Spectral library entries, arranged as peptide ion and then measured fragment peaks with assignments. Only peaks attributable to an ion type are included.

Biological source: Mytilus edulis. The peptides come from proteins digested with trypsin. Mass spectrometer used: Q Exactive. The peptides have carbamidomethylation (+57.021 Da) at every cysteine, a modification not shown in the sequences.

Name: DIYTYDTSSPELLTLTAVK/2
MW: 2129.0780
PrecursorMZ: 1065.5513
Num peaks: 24
201.123 72 a2
227.102 8 int(PE)
229.118 65 b2
237.123 31 int(YT-CO)
247.107 29 int(YT-H2O)
265.117 40 int(YT)
340.188 8 int(PEL)
380.145 27 int(TYD)
392.182 39 b3
418.265 24 y4
475.216 45 b4-H2O
493.228 24 b4
531.348 25 y5
543.208 24 int(YTYD)
632.395 34 y6
745.481 20 y7
858.572 9 y8
1084.660 100 y10
1171.691 52 y11
1258.717 43 y12
1359.761 36 y13
1474.796 77 y14
1637.873 36 y15
1738.897 22 y16
Posterior probability: 99%

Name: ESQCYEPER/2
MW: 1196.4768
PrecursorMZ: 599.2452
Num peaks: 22
84.045 27 imm. E-H2O
101.071 34 imm. Q
102.055 15 a1
133.043 12 imm. C(cam)
136.075 24 imm. Y
175.118 36 y1
189.086 9 a2
198.086 7 int(SQ-H2O)
199.070 10 b2-H2O
216.096 7 int(SQ)
293.112 3 int(YE)
327.129 26 b3-H2O
384.186 21 y3-NH3
401.213 100 y3
482.202 13 y7-H2O++
487.158 7 b4-H2O
512.245 11 y4-H2O
530.255 38 y4
693.317 60 y5
853.349 67 y6
964.372 7 y7-NH3
981.402 9 y7
Posterior probability: 99%

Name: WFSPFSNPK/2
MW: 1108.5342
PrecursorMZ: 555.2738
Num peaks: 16
84.081 63 imm. K-NH3
120.080 100 imm. F
129.102 62 y1-H2O
130.086 22 y1-NH3
147.112 38 y1
159.091 96 imm. W
244.164 43 y2
306.159 55 a2
334.153 15 b2
345.183 16 y6++
445.240 18 y4
446.200 14 int(PFSN)
592.305 19 y5
689.360 74 y6
776.390 75 y7
923.456 26 y8
Posterior probability: 99%

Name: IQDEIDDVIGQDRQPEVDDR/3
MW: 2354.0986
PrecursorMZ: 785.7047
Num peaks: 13
175.118 38 y1
242.148 21 b2
290.145 73 y2
507.750 18 y8++
657.799 21 y11++
763.880 49 y13++
821.393 33 y14++
878.904 51 y15++
935.452 44 y16++
999.970 25 y17++
1000.472 33 y17++ 13C
1057.483 100 y18++
1113.001 36 y19-NH3++
Posterior probability: 99%